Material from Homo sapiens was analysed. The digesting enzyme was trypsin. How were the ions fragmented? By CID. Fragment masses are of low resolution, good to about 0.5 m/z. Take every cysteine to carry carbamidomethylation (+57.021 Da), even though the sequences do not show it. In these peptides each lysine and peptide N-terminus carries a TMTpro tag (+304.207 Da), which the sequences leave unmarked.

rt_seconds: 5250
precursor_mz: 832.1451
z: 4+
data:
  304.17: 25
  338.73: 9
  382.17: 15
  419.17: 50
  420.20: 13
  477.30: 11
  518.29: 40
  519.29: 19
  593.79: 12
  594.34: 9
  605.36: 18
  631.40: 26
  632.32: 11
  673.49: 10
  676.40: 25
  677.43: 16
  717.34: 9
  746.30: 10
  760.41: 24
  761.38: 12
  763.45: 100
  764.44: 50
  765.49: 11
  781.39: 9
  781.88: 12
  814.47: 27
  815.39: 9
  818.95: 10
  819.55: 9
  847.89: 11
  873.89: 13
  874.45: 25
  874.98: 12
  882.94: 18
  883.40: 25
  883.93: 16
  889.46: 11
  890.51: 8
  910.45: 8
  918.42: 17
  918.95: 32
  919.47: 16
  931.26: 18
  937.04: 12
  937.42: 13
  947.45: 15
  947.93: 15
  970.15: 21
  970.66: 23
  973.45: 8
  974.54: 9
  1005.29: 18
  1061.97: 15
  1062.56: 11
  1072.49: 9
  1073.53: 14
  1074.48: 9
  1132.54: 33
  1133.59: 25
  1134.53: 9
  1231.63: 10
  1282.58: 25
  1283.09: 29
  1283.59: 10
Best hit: TAQASPNTELDFGGAAGSDVDQEEIVDER
Probability correct: 99%
Lower-ranked matches: none in contention
Modifications: only the fixed ones
Formula: C132[13C]7H218N36[15N]2O56
Share of listed intensity explained: 55%
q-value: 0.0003
Source protein: E3 ubiquitin-protein ligase RNF14 (RNF14, Q9UBS8)
Species: Homo sapiens
Neutral mass: 3324.551 Da
Matched peaks: y2 at 304.17 | y3 at 419.17 | y3+i at 420.20 | b2 at 477.30 | y4 at 518.29 | b3 at 605.36 | y5 at 631.40 | y5+i at 632.32 | b4 at 676.40 | y12^2 or b11^2 at 717.34 | y6 at 760.41 | y6+i at 761.38 | b5 at 763.45 | b5+i at 764.44 | y14^2 at 781.39 | b15^2 at 882.94 | y7 at 889.46 | y7+i at 890.51 | b16^2 at 918.95 | y18^2 or b17^2 at 947.45 | b7 at 974.54 | y19^2 at 1005.29 | y20^2 at 1061.97 | y9 at 1132.54 | y9+i at 1133.59 | y10 at 1231.63 | y24^2 at 1282.58